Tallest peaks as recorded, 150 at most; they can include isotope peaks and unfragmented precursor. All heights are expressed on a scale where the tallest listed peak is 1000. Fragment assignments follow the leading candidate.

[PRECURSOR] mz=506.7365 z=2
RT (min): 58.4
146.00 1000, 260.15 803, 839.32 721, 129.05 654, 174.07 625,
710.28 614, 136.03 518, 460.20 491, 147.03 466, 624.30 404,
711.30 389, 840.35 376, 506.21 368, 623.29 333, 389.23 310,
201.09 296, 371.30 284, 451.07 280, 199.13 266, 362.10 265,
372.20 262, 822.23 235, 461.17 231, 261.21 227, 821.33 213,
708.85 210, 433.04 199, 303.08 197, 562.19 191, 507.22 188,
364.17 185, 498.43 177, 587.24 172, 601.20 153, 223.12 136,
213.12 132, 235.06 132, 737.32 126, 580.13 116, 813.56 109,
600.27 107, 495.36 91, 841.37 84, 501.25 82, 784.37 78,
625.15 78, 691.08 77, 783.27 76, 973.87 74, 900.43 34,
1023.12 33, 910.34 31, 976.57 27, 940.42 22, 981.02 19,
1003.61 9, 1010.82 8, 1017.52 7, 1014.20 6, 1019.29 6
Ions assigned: 260.15 -> y2; 389.23 -> y3; 460.20 -> y4; 623.29 -> y5; 710.28 -> y6; 839.32 -> y7; 174.07 -> b1; 303.08 -> b2; 624.30 -> b5; 129.05 -> y1-H2O; 821.33 -> y7-H2O; 146.00 -> a1; 362.10 -> a3; 136.03 -> imm Y; 625.15 -> b5 iso1; 840.35 -> y7 iso1
Proposed sequence: [+42.0106]-MESYAELK
Certainty: secure, 99%
Chemical formula: C44H69N9O16S | Calculated monoisotopic mass: 1011.4583 Da | Mass error: +0.1 ppm | Share of listed intensity explained: 54% | Bonds covered: 6 of 7 | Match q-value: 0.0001 | Observed mass: 1011.458 Da | Order not fixed by the main ion series: L7-K8

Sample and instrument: Taxon: Xenopus laevis. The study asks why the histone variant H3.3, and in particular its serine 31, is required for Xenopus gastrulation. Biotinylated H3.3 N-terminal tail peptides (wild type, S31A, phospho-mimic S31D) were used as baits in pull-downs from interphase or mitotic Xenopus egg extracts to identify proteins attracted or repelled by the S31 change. Conditions of this sample: material: egg extract; extract: biotinylated H3.3 N-terminal tail peptide pull-down, streptavidin beads. Enzyme used for proteolysis: trypsin. For these measurements the instrument was Orbitrap Fusion and fragmentation was done by HCD. Fragment tolerance: 0.5 m/z.